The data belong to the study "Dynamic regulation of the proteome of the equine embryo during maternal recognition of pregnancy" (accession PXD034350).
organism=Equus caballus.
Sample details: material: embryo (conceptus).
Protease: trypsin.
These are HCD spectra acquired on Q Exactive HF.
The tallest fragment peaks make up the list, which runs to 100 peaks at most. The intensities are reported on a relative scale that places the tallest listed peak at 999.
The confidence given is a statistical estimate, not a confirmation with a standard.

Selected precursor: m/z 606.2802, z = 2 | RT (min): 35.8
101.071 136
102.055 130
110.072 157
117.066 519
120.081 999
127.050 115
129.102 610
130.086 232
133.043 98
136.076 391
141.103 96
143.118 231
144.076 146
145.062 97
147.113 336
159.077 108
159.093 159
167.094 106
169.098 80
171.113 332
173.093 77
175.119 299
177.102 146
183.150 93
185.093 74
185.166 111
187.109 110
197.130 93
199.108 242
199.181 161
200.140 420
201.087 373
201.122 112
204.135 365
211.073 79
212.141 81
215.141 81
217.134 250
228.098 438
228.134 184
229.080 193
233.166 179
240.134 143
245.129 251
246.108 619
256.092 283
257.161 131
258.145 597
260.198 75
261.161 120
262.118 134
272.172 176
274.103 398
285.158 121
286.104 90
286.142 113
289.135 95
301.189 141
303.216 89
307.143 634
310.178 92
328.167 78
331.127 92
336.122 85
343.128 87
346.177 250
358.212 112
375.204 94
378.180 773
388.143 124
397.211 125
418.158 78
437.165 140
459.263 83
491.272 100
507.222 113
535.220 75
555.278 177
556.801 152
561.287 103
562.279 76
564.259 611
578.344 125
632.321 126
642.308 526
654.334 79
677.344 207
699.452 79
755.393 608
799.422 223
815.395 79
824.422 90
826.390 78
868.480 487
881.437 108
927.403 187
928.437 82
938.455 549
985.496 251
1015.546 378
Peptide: [Carbamidomethyl]-SEGGFIWAC[Carbamidomethyl]K (75%); else SE[Carbamidomethyl]GGFIWAC[Carbamidomethyl]K (15%)
From protein: isocitrate dehydrogenase (NADP(+)) (IDH1, A0A9L0TM63) | Protein's organism: Equus caballus | Neutral mass: 1210.546 Da
Fragment ions (best match):
102.055 → immonium E
117.066 → a1
120.081 → immonium F
129.102 → y1-18
130.086 → y1-17
133.043 → immonium C(cam)
145.062 → b1
147.113 → y1
159.093 → immonium W
246.108 → a2
256.092 → b2-18
262.118 → internal GGF
274.103 → b2
289.135 → y2-18
307.143 → y2
331.127 → b3
375.204 → internal GGFI
378.180 → y3
388.143 → b4
418.158 → internal WAC[Carbamidomethyl]
507.222 → a5
535.220 → b5
564.259 → y4
677.344 → y5
881.437 → y7
938.455 → y8